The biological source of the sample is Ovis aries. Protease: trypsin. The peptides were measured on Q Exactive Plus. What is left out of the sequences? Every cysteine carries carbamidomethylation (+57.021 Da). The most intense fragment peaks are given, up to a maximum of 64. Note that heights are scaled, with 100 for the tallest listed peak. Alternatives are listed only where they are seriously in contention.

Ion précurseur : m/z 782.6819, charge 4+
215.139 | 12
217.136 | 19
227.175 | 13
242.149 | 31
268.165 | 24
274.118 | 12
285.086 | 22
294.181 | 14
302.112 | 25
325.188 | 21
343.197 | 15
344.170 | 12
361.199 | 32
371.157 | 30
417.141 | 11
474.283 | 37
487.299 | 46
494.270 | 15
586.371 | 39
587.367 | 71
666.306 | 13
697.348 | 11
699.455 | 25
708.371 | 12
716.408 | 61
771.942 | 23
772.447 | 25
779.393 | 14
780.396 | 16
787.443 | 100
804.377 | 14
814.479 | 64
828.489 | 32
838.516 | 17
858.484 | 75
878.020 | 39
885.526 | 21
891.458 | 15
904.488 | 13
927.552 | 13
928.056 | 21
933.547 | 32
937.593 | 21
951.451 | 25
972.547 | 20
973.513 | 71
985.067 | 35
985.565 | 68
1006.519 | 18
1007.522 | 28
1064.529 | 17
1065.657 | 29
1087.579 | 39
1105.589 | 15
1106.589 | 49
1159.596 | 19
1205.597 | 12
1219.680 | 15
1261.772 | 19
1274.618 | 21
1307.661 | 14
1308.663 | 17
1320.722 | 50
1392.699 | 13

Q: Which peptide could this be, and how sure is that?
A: KRPELTLVQPVHSGIVVDWDAAELIWR
Chance of being right: 0.99

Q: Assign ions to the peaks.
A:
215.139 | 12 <int(LT)>
217.136 | 19 <unknown>
227.175 | 13 <int(LI)>
242.149 | 31 <unknown>
268.165 | 24 <unknown>
274.118 | 12 <int(DW-CO)>
285.086 | 22 <unknown>
294.181 | 14 <unknown>
302.112 | 25 <int(DW)>
325.188 | 21 <int(VQP)>
343.197 | 15 <unknown>
344.170 | 12 <y2-NH3>
361.199 | 32 <y2>
371.157 | 30 <unknown>
417.141 | 11 <int(DWD)>
474.283 | 37 <y3>
487.299 | 46 <unknown>
494.270 | 15 <b4-NH3>
586.371 | 39 <unknown>
587.367 | 71 <y4>
666.306 | 13 <unknown>
697.348 | 11 <unknown>
699.455 | 25 <unknown>
708.371 | 12 <unknown>
716.408 | 61 <y5>
771.942 | 23 <b14(2+)>
772.447 | 25 <b14(2+) 13C>
779.393 | 14 <unknown>
780.396 | 16 <unknown>
787.443 | 100 <y6>
804.377 | 14 <unknown>
814.479 | 64 <unknown>
828.489 | 32 <b15(2+)>
838.516 | 17 <b7>
858.484 | 75 <y7>
878.020 | 39 <b16(2+)>
885.526 | 21 <unknown>
891.458 | 15 <unknown>
904.488 | 13 <unknown>
927.552 | 13 <b17(2+)>
928.056 | 21 <b17(2+) 13C>
933.547 | 32 <unknown>
937.593 | 21 <b8>
951.451 | 25 <unknown>
972.547 | 20 <unknown>
973.513 | 71 <y8>
985.067 | 35 <b18(2+)>
985.565 | 68 <b18(2+) 13C>
1006.519 | 18 <unknown>
1007.522 | 28 <unknown>
1064.529 | 17 <unknown>
1065.657 | 29 <unknown>
1087.579 | 39 <unknown>
1105.589 | 15 <unknown>
1106.589 | 49 <unknown>
1159.596 | 19 <y9>
1205.597 | 12 <unknown>
1219.680 | 15 <unknown>
1261.772 | 19 <b11>
1274.618 | 21 <y10>
1307.661 | 14 <unknown>
1308.663 | 17 <unknown>
1320.722 | 50 <unknown>
1392.699 | 13 <unknown>
Probable second peptide in the scan: MLPTIIADNAGYDSADLVAQLR (3+, m/z 783.07): y4 487.299, y5 586.371, y6 699.455, y7 814.479, y9 972.547, y10 1087.579, y12 1307.661